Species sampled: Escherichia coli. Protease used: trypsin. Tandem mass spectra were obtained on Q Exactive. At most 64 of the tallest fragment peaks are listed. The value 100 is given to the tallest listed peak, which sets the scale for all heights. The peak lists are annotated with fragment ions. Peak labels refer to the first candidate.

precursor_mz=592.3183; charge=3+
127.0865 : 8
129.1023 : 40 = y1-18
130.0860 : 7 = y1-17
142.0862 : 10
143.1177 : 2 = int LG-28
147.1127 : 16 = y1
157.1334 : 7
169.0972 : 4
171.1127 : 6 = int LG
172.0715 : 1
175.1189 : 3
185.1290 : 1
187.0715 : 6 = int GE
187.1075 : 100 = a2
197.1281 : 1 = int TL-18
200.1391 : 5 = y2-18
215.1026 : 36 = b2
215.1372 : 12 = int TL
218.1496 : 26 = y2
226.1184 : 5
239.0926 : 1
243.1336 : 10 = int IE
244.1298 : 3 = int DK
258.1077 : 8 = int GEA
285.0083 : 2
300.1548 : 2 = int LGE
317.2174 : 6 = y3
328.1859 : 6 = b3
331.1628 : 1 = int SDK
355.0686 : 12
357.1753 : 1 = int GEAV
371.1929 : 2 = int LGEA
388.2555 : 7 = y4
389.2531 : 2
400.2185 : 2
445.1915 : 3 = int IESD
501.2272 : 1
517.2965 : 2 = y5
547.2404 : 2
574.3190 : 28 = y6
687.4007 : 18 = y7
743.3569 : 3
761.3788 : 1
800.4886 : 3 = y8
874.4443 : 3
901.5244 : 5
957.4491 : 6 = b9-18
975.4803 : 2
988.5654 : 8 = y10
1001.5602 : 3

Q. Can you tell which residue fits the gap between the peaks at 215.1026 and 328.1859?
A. With a residue mass of 113.0841, leucine or isoleucine (L/I) matches the gap of 113.0833.

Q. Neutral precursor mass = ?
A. In daltons, 1773.933, from (m/z − 1.00728) × 3.

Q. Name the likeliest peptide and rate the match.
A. DVIESDKSTLLGEAVAK [99%]

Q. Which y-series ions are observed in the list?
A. y1, y2, y3, y4, y5, y6, y7, y8 and y10.